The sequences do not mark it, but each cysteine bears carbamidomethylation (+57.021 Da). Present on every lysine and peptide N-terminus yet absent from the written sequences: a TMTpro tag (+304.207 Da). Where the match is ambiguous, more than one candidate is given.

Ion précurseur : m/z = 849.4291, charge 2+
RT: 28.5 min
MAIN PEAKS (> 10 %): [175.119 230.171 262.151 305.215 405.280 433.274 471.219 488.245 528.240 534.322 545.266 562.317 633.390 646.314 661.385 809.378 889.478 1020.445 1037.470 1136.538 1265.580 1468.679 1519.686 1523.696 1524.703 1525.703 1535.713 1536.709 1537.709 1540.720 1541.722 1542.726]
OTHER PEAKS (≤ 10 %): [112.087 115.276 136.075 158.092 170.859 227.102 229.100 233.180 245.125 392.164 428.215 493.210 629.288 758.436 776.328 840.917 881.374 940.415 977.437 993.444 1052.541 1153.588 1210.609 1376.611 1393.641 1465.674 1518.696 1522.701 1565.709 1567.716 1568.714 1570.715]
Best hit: QEVPMYTGPESR [0.99]
Modifications: only the fixed ones; Molecular formula: C67[13C]7H117N17[15N]2O24S; Error: +1.3 ppm; Bond coverage: 10 of 11; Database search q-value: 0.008; Source protein: Constitutive coactivator of peroxisome proliferator-activated receptor gamma (FAM120B, Q96EK7); Taxon: Homo sapiens; Precursor neutral mass: 1696.844 Da; Order not shown by the fragments: P9-E10
Fragment assignments:
y1 +R	175.119
y2 +S	262.151
y4 +PE	488.245
y5 +G	545.266
y6 +T	646.314
y7 +Y	809.378
y8 +M	940.415
y9 +P	1037.470
y10 +V	1136.538
y11 +E	1265.580
b1 +Q	433.274
b2 +E	562.317
b3 +V	661.385
b4 +P	758.436
b5 +M	889.478
b6 +Y	1052.541
b7 +T	1153.588
b8 +G	1210.609
y1-NH3	158.092
y2-NH3	245.125
y4-NH3	471.219
y5-NH3	528.240
y6-NH3	629.288
y9-NH3	1020.445
a1	405.280
a2	534.322
a3	633.390
parent-NH3++	840.917
int(PE)	227.102
int(PM)	229.100
int(PMY)	392.164
int(PMYT)	493.210
imm(R-NH3)	112.087
imm(Y)	136.075
cleaved tag	305.215

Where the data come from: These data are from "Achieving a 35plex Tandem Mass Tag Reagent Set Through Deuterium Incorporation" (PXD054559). Organism(s): Homo sapiens. The sample: material: cells. Proteins were digested with trypsin. These are HCD spectra.